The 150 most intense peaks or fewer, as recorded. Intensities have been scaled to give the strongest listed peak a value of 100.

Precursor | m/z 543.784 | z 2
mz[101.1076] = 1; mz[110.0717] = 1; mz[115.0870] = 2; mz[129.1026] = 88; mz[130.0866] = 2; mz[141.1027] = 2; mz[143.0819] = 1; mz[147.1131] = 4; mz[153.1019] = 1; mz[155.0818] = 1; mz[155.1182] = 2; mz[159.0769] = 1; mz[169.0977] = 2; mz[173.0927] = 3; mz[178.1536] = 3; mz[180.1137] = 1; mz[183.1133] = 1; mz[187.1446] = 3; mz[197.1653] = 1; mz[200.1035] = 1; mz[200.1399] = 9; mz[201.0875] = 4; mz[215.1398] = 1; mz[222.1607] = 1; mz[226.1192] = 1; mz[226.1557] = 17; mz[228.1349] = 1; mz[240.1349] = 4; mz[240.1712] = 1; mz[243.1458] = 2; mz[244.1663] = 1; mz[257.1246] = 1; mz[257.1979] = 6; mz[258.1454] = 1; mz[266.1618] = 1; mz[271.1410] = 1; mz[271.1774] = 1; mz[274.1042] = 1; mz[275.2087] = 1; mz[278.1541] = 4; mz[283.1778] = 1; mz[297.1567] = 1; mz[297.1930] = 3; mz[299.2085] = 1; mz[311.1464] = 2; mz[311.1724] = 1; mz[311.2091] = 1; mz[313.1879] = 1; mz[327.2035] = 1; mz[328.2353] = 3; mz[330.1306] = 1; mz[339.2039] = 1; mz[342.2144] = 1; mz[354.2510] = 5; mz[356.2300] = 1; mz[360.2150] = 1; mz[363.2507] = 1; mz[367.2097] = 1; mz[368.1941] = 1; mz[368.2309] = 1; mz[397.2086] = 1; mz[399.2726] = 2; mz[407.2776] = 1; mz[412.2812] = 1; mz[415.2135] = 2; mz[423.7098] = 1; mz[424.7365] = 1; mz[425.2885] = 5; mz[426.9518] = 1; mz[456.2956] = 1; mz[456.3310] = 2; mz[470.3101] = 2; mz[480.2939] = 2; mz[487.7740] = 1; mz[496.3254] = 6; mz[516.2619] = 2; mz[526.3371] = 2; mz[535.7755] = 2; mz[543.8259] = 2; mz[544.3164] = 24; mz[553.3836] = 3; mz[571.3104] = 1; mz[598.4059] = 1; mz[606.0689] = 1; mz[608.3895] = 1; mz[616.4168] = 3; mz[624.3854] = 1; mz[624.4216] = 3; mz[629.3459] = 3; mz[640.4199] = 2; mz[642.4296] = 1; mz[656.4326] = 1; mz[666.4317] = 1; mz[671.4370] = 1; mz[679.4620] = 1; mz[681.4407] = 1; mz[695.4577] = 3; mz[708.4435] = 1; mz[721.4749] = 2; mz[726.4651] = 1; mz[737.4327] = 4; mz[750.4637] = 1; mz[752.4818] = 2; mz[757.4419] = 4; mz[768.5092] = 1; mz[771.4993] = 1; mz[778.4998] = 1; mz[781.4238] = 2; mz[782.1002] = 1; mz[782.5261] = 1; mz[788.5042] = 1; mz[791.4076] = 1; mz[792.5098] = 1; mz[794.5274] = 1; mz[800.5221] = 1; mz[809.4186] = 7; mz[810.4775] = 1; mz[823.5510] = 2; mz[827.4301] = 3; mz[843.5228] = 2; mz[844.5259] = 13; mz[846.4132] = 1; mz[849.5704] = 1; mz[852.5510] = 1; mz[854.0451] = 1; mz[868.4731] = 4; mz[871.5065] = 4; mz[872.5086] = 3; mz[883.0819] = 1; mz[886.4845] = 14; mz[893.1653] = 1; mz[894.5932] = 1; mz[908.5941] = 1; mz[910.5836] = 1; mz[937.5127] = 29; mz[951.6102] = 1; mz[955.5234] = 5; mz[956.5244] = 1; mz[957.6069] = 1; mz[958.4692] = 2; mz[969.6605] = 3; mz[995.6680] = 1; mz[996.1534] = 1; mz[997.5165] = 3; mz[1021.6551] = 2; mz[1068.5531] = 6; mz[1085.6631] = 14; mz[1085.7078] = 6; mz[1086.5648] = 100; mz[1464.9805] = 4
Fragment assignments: 278.1541 y2, 415.2135 y3, 516.2619 y4, 629.3459 y5, 757.4419 y6, 886.4845 y7, 201.0875 b2, 330.1306 b3, 571.3104 b5, 809.4186 b7, 937.5127 b8, 868.4731 y7-H2O, 997.5165 y8-H2O, 791.4076 b7-H2O, 173.0927 a2, 781.4238 a7, 1086.5648 precursor, 101.1076 K immonium, 110.0717 H immonium
Peptide: AEEKLTHKM
Assignment confidence: confident, 99%
Modifications: none
Theoretical neutral mass: 1085.5539 Da
Share of listed intensity explained: 33%
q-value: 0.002
Protein: Stathmin (STMN1, P16949)
Precursor neutral mass: 1085.553 Da
Order not shown by the fragments: A1-E2

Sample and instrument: Sample source (organism): Homo sapiens. Conditions of this sample: strain: ECN90 beta-cell line; material: pancreatic beta cells; treatment: interferon-alpha; fraction: even HPLC fractions pool. Protease: none. Spectra from Q Exactive HF.